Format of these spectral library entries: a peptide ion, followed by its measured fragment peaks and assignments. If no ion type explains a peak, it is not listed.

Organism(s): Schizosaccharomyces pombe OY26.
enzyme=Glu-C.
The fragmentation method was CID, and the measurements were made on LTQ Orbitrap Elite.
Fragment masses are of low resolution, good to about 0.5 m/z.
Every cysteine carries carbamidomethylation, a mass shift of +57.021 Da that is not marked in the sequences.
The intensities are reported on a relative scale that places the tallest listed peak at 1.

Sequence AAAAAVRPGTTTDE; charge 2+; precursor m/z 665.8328
(214.2 0.04) <b3+>; (257.1 0.03) <a4+>;
(263.1 0.05) <y2+>; (285.0 0.07) <b4+>;
(328.2 0.02) <a5+>; (356.1 0.13) <b5+>;
(427.2 0.03) <a6+>; (455.3 0.10) <b6+>;
(456.1 0.02) <b6+ isotope>; (465.2 0.04) <y4+>;
(611.4 1.00) <b7+>; (612.4 0.32) <b7+ isotope>;
(702.4 0.03) <y7-H2O+>; (720.3 0.92) <y7+>;
(721.3 0.28) <y7+ isotope>; (765.6 0.03) <b9+>;
(866.6 0.08) <b10+>; (867.7 0.04) <b10+ isotope>;
(876.4 0.31) <y8+>; (967.6 0.04) <b11+>;
(975.5 0.17) <y9+>; (976.4 0.07) <y9+ isotope>;
(1046.5 0.11) <y10+>; (1068.6 0.06) <b12+>;
(1069.7 0.03) <b12+ isotope>; (1117.5 0.03) <y11+>
Assignment confidence: 0.99

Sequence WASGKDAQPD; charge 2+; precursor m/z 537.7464
(213.1 0.07) <y2-H2O+>; (230.1 0.12) <a2+>;
(231.0 1.00) <y2+>; (258.1 0.20) <b2+>;
(342.1 0.05) <y3-NH3+>; (502.3 0.18) <a5+>;
(730.3 0.08) <y7+>; (799.4 0.06) <y8-H2O+>;
(817.4 0.59) <y8+>; (818.4 0.14) <y8+ isotope>;
(826.4 0.13) <b8-H2O+>; (827.4 0.21) <b8-NH3+>;
(828.5 0.06) <b8-NH3+ isotope>; (844.4 0.96) <b8+>;
(845.4 0.35) <b8+ isotope>; (888.4 0.05) <y9+>
Assignment confidence: 0.99